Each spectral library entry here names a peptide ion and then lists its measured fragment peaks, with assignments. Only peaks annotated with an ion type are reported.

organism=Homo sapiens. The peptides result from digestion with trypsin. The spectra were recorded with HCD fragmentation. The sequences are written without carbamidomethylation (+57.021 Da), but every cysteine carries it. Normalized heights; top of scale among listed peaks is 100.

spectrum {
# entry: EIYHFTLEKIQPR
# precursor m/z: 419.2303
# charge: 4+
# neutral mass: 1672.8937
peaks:
• 110.072 [32] [imm H]
• 120.081 [34] [imm F]
• 136.076 [91] [imm Y]
• 175.119 [17] [y1]
• 215.139 [36] [a2]
• 225.123 [16] [b2-H2O]
• 243.134 [8] [b2]
• 257.140 [8] [HF-CO internal]
• 272.172 [72] [y2]
• 273.135 [19] [YH-CO internal]
• 285.135 [17] [HF internal]
• 301.130 [100] [YH internal]
• 382.220 [8] [y3-H2O]
• 400.230 [58] [y3]
• 442.272 [10] [y7 2+]
• 448.199 [16] [YHF internal]
• 513.314 [91] [y4]
• 525.246 [23] [b4-H2O]
• 566.331 [16] [y9 2+]
• 641.409 [42] [y5]
• 672.316 [11] [b5-H2O]
• 770.448 [16] [y6]
• 773.358 [11] [b6-H2O]
}
Certainty: confident

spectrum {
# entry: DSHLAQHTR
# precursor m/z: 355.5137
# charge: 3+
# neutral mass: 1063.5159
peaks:
• 101.072 [4] [imm Q]
• 110.072 [100] [imm H]
• 175.071 [12] [a2]
• 175.119 [11] [y1]
• 207.116 [6] [y3 2+]
• 225.099 [4] [SH internal]
• 239.114 [13] [HT internal]
• 276.167 [24] [y2]
• 288.159 [23] [y7 3+]
• 317.171 [19] [y8 3+]
• 322.116 [5] [b3-H2O]
• 340.126 [10] [b3]
• 349.510 [12] [precursor-H2O 3+]
• 349.839 [11] [precursor-NH3 3+]
• 363.208 [18] [y6 2+]
• 413.225 [29] [y3]
• 423.222 [4] [y7-NH3 2+]
• 431.736 [13] [y7 2+]
• 453.211 [5] [b4]
• 524.248 [12] [b5]
• 541.282 [11] [y4]
• 612.322 [18] [y5]
• 725.400 [4] [y6]
}
Certainty: confident

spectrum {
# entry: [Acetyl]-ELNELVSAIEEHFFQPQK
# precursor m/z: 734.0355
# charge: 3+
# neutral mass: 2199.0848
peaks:
• 102.054 [16] [imm E]
• 144.064 [39] [a1]
• 226.116 [16] [QP internal]
• 244.091 [46] [NE internal]
• 257.147 [100] [a2]
• 267.132 [25] [b2-H2O]
• 285.142 [26] [b2]
• 357.173 [35] [LNE internal]
• 372.222 [88] [y3]
• 381.173 [25] [b3-H2O]
• 399.185 [26] [b3]
• 510.215 [17] [b4-H2O]
• 528.224 [27] [b4]
• 647.347 [14] [y5]
• 651.822 [21] [y10 2+]
• 687.341 [20] [y11 2+]
• 730.856 [99] [y12 2+]
• 780.389 [93] [y13 2+]
• 794.415 [23] [y6]
• 836.928 [45] [y14 2+]
• 901.454 [16] [y15 2+]
• 931.481 [25] [y7]
• 958.474 [36] [y16 2+]
• 1060.505 [20] [y8]
• 1189.564 [46] [y9]
• 1302.633 [27] [y10]
• 1373.669 [18] [y11]
• 1460.706 [48] [y12]
}
Certainty: confident